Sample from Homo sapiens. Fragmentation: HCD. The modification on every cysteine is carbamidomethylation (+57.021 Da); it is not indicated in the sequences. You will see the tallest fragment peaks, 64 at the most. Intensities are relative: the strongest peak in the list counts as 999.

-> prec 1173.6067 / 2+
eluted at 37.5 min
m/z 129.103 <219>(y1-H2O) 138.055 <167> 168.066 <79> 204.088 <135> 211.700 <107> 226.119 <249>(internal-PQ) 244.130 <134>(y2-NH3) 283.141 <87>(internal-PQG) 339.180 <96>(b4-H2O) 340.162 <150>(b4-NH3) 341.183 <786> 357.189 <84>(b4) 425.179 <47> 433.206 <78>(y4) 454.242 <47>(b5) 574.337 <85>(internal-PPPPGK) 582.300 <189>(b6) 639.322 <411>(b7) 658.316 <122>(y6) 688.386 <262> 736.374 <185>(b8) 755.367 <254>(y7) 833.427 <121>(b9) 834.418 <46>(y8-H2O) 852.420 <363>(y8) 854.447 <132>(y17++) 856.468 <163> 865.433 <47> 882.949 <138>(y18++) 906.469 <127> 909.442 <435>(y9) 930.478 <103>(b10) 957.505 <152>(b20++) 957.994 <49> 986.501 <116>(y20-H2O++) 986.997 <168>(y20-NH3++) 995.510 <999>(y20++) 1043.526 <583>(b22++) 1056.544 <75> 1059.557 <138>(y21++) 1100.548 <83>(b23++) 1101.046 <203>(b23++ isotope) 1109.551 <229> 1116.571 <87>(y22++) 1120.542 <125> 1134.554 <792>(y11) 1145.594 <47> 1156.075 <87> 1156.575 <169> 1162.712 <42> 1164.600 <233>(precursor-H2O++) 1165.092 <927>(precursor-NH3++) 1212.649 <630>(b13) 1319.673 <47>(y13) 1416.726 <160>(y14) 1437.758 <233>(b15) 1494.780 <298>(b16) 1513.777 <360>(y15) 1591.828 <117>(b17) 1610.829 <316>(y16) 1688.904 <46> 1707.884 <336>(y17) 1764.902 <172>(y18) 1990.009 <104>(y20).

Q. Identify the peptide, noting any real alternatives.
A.
- GGNKPQGPPPPGKPQGPPPQGDNK: 0.99

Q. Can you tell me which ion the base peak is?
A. The ion observed at m/z 995.510 is y20++. It represents the last 20 residues (PQGPPPPGKPQGPPPQGDNK), charge 2+.

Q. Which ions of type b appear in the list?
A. b4, b5, b6, b7, b8, b9, b10, b13, b15, b16, b17, b20, b22 and b23.

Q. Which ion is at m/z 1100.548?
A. The peak at m/z 1100.548 is b23++: the first 23 residues (GGNKPQGPPPPGKPQGPPPQGDN), charge 2+.

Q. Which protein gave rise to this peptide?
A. Basic salivary proline-rich protein 2 (PRB2, P02812), residues 146 to 169.